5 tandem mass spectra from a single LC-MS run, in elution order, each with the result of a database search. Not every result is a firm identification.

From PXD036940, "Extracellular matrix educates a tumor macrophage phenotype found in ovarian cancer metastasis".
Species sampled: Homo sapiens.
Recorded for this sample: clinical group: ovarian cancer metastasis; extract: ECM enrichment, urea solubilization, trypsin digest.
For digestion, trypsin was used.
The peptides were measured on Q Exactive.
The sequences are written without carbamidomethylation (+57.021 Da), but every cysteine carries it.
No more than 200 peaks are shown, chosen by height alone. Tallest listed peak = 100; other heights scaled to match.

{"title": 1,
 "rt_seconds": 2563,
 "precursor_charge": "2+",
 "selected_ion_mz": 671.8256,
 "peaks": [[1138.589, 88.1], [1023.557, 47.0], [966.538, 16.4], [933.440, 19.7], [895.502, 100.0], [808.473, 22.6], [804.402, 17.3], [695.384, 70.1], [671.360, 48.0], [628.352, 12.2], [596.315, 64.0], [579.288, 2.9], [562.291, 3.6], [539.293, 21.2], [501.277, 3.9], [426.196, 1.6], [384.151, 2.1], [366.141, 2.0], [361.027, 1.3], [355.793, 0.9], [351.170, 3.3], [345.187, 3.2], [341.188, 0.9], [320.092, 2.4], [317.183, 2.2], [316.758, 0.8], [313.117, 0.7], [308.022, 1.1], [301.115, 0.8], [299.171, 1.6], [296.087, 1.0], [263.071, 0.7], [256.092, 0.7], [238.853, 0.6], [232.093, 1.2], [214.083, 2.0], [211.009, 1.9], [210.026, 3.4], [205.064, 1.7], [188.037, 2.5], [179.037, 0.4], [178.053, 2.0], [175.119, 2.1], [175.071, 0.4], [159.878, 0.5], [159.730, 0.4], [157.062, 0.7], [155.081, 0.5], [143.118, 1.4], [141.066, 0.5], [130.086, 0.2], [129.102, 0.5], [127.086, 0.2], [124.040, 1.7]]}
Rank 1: GM[+15.9949]DGASIVGPP[+15.9949]GPR
How sure: 45%
Close rivals: GM[+15.9949]DGASIVGPPGP[+15.9949]R (confidence 25%)
Localization is not certain.
Neutral mass: 1341.637 Da
Ion assignments for the leading candidate: y1 (175.119), y5 (539.293), y6 (596.315), y7 (695.384), y8 (808.473), y9 (895.502), y10 (966.538), y11 (1023.557), y12 (1138.589), b2 (205.064), b3 (320.092), y6-17 (579.288), b2-64 (141.066), b3-64 (256.092), b4-64 (313.117), b5-64 (384.151), int. GP-28 (127.086), int. GP (155.081), int. M[+15.9949]D (263.071)

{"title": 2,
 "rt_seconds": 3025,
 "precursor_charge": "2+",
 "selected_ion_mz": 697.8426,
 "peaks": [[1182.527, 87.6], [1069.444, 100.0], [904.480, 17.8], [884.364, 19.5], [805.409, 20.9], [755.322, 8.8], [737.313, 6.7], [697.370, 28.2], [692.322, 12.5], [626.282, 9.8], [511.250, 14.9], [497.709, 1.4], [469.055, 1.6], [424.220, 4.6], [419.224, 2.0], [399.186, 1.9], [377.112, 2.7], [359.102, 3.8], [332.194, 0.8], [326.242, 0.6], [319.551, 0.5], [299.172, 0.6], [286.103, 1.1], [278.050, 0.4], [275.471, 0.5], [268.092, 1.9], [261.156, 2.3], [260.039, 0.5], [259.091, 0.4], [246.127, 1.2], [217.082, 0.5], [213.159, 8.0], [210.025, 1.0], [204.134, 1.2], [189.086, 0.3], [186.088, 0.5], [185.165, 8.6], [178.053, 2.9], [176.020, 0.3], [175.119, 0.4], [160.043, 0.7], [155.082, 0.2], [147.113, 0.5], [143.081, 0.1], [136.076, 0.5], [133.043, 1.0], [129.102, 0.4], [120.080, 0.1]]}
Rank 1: IVLGQEQ[+0.9840]DSYGGK
How sure: 99%
Mass error: -1.3 ppm
Matched intensity: 72%
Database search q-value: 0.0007
Neutral mass: 1393.671 Da
Order taken from the database: I1-V2, G4-Q5
Ion assignments: y1 (147.113), y2 (204.134), y3 (261.156), y4 (424.220), y5 (511.250), y6 (626.282), y7 (755.322), y8 (884.364), y10 (1069.444), y11 (1182.527), b2 (213.159), b3 (326.242), y1-18 (129.102), y7-18 (737.313), y9-18^2 (497.709), a2 (185.165), int. GQ (186.088), int. EQ[+0.9840] (259.091), int. LGQ (299.172), imm(Y) (136.076)

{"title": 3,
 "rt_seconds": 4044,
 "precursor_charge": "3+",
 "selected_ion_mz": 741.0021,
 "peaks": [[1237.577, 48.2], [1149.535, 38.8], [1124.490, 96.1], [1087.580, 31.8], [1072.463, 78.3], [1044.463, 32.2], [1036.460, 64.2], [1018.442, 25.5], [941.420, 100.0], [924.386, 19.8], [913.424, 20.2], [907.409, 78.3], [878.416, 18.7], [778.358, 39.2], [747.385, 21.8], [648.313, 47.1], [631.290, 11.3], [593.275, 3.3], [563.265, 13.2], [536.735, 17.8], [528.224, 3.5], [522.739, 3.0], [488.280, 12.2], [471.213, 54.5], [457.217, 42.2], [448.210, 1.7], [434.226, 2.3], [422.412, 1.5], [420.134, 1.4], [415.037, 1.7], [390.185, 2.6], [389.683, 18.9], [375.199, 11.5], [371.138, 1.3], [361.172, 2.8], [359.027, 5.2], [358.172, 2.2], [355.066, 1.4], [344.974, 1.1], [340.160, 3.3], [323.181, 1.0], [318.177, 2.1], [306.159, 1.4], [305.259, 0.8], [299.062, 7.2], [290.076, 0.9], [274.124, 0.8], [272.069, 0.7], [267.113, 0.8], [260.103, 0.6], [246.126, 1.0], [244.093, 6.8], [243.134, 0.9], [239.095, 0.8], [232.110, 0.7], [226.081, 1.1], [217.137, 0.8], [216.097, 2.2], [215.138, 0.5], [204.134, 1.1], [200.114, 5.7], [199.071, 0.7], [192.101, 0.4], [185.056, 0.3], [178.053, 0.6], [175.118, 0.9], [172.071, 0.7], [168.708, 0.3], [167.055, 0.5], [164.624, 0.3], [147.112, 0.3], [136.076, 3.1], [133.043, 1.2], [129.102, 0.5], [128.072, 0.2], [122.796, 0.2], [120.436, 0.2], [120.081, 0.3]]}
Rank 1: [+43.0058]-RPHETGGYMLECVCLGNGK
How sure: 85%
Mass error: -1.3 ppm
Matched intensity: 72%
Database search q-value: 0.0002
Neutral mass: 2219.984 Da
Order taken from the database: P2-H3, T5-G6
Ion assignments: y1 (147.112), y2 (204.134), y3 (318.177), y4 (375.199), y5 (488.280), y6 (648.313), y7 (747.385), y8 (907.409), y9 (1036.460), y10 (1149.535), b1 (200.114), b3 (434.226), b4 (563.265), b6^2 (361.172), b7 (778.358), b7^2 (389.683), b8 (941.420), b8^2 (471.213), b9 (1072.463), b9^2 (536.735), b10^2 (593.275), y1-18 (129.102), y4-17 (358.172), y6-17 (631.290), y9-18 (1018.442), b8-17 (924.386), b9-17^2 (528.224), a8 (913.424), a9 (1044.463), int. GN (172.071), int. LE-28 (215.138), int. TGG (216.097), int. CV-28 (232.110), int. LE (243.134), int. CL-28 (246.126), int. CV (260.103), int. CL (274.124), int. CVC (420.134), imm(C(cam)) (133.043), imm(Y) (136.076), b7^2 M+1 (390.185)

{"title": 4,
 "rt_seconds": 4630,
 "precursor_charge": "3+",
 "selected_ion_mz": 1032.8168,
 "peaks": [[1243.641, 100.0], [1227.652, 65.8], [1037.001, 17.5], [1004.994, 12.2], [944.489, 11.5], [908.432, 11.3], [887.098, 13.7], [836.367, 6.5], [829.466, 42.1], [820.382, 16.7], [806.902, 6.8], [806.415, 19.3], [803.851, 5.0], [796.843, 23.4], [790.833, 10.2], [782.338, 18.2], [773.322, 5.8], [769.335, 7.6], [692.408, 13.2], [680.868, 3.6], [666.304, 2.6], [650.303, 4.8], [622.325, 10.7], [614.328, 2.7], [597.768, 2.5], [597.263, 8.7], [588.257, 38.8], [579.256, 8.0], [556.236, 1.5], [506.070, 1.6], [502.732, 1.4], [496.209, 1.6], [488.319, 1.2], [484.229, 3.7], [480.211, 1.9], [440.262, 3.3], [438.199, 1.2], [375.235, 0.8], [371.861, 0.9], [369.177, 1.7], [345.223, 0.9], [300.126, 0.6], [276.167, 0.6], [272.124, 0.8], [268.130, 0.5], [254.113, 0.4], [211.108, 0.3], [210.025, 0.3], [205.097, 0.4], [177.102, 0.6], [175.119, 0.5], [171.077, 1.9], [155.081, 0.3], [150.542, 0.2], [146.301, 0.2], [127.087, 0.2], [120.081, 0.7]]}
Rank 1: GFP[+15.9949]GPP[+15.9949]GPDGLP[+15.9949]GSM[+15.9949]GP[+15.9949]PGTP[+15.9949]SVDHGFLVTR
How sure: 15%
Close rivals: GFP[+15.9949]GP[+15.9949]PGPDGLP[+15.9949]GSM[+15.9949]GPP[+15.9949]GTP[+15.9949]SVDHGFLVTR (confidence 15%); GFP[+15.9949]GP[+15.9949]PGPDGLP[+15.9949]GSM[+15.9949]GP[+15.9949]P[+15.9949]GTPSVDHGFLVTR (confidence 5%)
Localization is not certain.
Neutral mass: 3095.429 Da
Ion assignments for the leading candidate: y1 (175.119), y2 (276.167), y3 (375.235), y4 (488.319), y6 (692.408), y7 (829.466), y8 (944.489), y11 (1243.641), y11^2 (622.325), y15^2 (806.415), y17^2 (908.432), b2 (205.097), a2 (177.102), int. GP-28 (127.087), int. GP (155.081), int. P[+15.9949]G (171.077), int. PP[+15.9949] (211.108), int. GTP[+15.9949]-18 (254.113), int. P[+15.9949]GP (268.130), int. GTP[+15.9949] (272.124), int. P[+15.9949]PGT (369.177), int. P[+15.9949]GPP[+15.9949]G (438.199), int. PP[+15.9949]GPD (480.211), imm(F) (120.081)

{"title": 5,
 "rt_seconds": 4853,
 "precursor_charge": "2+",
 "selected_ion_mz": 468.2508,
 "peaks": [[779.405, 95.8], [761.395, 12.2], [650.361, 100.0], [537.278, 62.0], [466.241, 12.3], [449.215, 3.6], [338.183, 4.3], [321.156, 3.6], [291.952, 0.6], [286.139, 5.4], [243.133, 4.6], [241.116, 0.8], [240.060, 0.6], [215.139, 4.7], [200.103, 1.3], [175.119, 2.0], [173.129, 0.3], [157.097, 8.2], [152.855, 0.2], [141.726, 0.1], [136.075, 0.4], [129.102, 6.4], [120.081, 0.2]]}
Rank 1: [+43.0058]-LELAQYR
How sure: 90%
Mass error: -0.2 ppm
Matched intensity: 95%
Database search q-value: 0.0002
Neutral mass: 934.487 Da
Order taken from the database: none
Ion assignments: y1 (175.119), y2 (338.183), y3 (466.241), y4 (537.278), y5 (650.361), y6 (779.405), b1 (157.097), b2 (286.139), y2-17 (321.156), y3-17 (449.215), a1 (129.102), int. AQ (200.103), int. EL-28 (215.139), int. EL (243.133), imm(Y) (136.075)